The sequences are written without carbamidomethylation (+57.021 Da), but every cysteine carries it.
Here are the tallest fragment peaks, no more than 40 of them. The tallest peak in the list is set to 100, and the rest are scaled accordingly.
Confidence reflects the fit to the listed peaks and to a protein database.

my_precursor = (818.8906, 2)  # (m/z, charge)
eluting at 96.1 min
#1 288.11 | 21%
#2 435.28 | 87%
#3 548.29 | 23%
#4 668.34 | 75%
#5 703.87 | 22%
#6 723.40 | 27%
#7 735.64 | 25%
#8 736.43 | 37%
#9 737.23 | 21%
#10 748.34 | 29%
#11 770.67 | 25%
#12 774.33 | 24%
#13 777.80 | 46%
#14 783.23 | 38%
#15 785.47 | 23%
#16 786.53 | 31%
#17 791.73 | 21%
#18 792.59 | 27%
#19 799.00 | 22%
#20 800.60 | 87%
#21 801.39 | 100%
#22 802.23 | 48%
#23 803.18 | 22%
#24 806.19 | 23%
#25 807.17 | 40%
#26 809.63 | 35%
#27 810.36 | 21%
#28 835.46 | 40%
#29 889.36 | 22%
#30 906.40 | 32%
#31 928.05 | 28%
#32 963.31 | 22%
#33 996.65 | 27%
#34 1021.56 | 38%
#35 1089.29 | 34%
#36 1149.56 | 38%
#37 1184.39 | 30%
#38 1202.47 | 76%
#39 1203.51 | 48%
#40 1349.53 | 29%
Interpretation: DWWQDASEALFLR - 99%
Elemental formula: C76H105N19O22 | Share of listed intensity explained: 43% | Cleavages seen: 9 of 12 | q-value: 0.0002 | Order not fixed by the main ion series: D1-W2, E8-A9, L12-R13
Peak assignments:
| m/z | ion |
|---|---|
| 435.28 | y3 |
| 1202.47 | b10 |
| 668.34 | y11++ |
| 1203.51 | b10 iso1 |
| 835.46 | y7 |
| 1021.56 | y9 |
| 1149.56 | y10 |
| 809.63 | precursor-H2O++ |
| 1089.29 | b9 |
| 906.40 | y8 |
| 1349.53 | b11 |
| 748.34 | y6 |
| 548.29 | y4 |
| 889.36 | b7 |
| 288.11 | y2 |

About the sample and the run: The digest was prepared with trypsin. Fragmentation type: CID. Fragment m/z values are accurate only to about 0.5.